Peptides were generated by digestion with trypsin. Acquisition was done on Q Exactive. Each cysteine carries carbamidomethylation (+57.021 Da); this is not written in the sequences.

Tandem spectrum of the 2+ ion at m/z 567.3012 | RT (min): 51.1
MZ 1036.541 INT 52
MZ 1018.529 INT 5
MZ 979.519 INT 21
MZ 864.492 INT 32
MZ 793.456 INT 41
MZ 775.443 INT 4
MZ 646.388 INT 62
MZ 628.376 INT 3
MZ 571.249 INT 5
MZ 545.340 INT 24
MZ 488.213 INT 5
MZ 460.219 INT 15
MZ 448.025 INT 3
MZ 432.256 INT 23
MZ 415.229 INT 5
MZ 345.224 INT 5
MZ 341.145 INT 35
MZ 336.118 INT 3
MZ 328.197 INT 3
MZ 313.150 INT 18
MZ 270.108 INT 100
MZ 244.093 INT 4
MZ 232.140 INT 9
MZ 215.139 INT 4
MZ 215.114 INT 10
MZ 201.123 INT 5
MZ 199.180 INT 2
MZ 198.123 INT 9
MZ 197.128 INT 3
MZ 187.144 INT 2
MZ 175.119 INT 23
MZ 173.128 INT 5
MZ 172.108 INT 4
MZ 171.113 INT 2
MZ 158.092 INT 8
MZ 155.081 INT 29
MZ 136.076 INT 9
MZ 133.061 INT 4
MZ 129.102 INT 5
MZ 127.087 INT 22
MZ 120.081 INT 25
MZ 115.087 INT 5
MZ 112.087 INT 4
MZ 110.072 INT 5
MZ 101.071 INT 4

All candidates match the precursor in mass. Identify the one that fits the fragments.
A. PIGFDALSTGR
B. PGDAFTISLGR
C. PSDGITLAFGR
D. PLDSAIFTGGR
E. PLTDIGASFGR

B
Matching the b and y ions to the spectrum gives 4 for A, 14 for B, 3 for C, 3 for D and 3 for E.

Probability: 99%
Peaks accounted for: 112.087 R-NH3 immonium; 120.081 F immonium; 127.087 a_2; 155.081 b_2; 158.092 y_1-NH3; 171.113 int. LG; 173.128 int. IS-CO; 175.119 y_1; 187.144 int. TI-CO; 197.128 int. TI-H2O; 201.123 int. IS; 215.114 y_2-NH3; 215.139 int. TI; 232.140 y_2; 244.093 int. GDA; 270.108 b_3; 313.150 a_4; 328.197 y_3-NH3; 341.145 b_4; 345.224 y_3; 415.229 y_4-NH3; 432.256 y_4; 460.219 a_5; 488.213 b_5; 545.340 y_5; 571.249 b_6-H2O; 628.376 y_6-H2O; 646.388 y_6; 775.443 y_7-H2O; 793.456 y_7; 864.492 y_8; 979.519 y_9; 1018.529 y_10-H2O; 1036.541 y_10